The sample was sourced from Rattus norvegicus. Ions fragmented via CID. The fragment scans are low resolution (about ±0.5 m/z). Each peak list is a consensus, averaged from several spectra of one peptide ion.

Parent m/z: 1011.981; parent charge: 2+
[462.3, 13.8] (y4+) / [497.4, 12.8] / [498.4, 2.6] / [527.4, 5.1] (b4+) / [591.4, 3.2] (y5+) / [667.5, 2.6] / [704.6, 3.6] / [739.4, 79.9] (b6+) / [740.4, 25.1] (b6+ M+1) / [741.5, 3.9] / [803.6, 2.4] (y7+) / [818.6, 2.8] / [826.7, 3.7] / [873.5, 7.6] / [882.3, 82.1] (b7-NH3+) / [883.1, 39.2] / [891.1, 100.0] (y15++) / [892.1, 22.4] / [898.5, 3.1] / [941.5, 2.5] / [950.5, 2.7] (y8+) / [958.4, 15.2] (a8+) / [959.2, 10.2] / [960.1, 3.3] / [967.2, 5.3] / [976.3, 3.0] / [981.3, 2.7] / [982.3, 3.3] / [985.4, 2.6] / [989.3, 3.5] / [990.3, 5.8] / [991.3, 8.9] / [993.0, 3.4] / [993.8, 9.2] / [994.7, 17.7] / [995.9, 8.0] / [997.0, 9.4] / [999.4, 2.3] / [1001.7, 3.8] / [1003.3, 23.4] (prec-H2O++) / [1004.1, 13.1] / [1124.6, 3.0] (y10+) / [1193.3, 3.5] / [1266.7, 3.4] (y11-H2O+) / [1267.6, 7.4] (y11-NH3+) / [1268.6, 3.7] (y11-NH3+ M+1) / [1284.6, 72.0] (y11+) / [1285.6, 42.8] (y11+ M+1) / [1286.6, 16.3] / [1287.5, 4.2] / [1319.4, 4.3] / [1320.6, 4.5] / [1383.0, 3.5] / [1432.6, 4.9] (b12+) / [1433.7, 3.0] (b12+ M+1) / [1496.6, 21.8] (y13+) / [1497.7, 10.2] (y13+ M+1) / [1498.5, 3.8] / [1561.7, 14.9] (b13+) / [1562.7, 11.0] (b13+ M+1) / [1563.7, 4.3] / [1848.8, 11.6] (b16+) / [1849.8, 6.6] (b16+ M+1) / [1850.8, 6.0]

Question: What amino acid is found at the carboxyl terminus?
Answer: R, that is, arginine.

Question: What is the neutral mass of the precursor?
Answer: Take the m/z, subtract 1.00728, multiply what remains by 2, and you get 2021.947 Da.

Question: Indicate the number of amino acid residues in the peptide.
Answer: The peptide has 17 residues.

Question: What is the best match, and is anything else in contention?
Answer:
1. IEQRPDC(+57.02)SSFVIESAER, confident

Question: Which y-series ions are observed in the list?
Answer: y4, y5, y7, y8, y10, y11, y13 and y15.

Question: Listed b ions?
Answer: b4, b6, b12, b13 and b16.